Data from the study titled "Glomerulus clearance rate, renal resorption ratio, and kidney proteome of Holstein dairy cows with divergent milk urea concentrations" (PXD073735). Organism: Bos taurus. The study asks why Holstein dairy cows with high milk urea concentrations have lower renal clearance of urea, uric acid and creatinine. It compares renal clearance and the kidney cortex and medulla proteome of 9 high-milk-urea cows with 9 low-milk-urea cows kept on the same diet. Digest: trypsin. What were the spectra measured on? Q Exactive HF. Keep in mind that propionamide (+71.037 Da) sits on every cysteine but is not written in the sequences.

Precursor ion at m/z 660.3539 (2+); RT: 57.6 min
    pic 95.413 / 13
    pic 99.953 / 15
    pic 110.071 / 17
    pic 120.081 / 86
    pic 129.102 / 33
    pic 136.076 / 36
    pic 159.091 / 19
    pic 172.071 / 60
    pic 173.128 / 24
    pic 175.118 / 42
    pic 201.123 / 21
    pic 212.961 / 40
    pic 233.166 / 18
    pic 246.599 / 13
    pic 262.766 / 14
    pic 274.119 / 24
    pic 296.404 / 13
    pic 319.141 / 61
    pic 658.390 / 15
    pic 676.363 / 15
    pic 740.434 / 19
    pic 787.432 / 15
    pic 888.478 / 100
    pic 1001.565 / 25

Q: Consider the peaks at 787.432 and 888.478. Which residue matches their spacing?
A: gap=101.046; residue=threonine (T); residue mass=101.048

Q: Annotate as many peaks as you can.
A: y1 +R at 175.118; y5 at 658.390; y6 +E at 787.432; y7 +T at 888.478; y8 +L at 1001.565; b2 +GN at 172.071; b3 +F at 319.141; F immonium at 120.081

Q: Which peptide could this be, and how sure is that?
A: GNFLTEEQIIR (0.99)

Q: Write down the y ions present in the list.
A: y1, y5, y6, y7 and y8.

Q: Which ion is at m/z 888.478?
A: The m/z 888.478 peak is y7, meaning the last 7 residues (TEEQIIR), charge 1+.